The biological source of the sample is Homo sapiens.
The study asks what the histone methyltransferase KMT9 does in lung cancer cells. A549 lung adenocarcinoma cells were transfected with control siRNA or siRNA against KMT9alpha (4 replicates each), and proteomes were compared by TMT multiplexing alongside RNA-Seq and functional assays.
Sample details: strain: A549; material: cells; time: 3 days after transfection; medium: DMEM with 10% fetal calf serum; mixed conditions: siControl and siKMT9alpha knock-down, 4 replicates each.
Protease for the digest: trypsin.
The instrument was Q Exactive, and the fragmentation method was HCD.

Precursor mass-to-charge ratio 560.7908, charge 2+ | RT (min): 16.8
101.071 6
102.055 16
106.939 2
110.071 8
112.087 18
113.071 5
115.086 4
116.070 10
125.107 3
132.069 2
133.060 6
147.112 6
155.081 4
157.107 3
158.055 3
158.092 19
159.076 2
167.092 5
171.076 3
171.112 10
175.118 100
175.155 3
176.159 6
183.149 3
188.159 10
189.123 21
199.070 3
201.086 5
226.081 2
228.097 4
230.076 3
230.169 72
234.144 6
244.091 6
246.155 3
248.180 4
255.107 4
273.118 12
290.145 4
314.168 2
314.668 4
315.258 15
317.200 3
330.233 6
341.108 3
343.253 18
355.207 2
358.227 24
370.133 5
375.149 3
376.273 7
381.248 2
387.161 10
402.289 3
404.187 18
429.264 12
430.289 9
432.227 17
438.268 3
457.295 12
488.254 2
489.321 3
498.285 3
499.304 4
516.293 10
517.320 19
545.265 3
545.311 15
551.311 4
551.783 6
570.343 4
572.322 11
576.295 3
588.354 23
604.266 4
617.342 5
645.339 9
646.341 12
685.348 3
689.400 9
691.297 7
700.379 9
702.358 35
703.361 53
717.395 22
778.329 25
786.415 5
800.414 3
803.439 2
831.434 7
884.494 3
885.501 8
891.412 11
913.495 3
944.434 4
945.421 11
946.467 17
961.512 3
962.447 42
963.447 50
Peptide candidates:
  [TMT6plex]-LSSAENDR [0.90]
Calculated monoisotopic mass: 1119.5723 Da
Mass error: -4.7 ppm
Matched intensity: 45%
Cleavages seen: 7 of 7
Observed mass: 1119.567 Da
Residues whose order the peaks leave open: none
Peak labels: 175.118 (y1), 290.145 (y2), 404.187 (y3), 604.266 (y5), 691.297 (y6), 778.329 (y7), 343.253 (b1), 430.289 (b2), 517.320 (b3), 588.354 (b4), 717.395 (b5), 831.434 (b6), 946.467 (b7), 157.107 (y1-H2O), 158.092 (y1-NH3), 273.118 (y2-NH3), 387.161 (y3-NH3), 499.304 (b3-H2O), 570.343 (b4-H2O), 315.258 (a1), 402.289 (a2), 489.321 (a3), 689.400 (a5), 803.439 (a6), 551.783 (prec-H2O++), 375.149 (int SSAE), 102.055 (immonium E), 112.087 (immonium R-NH3), 230.169 (whole tag)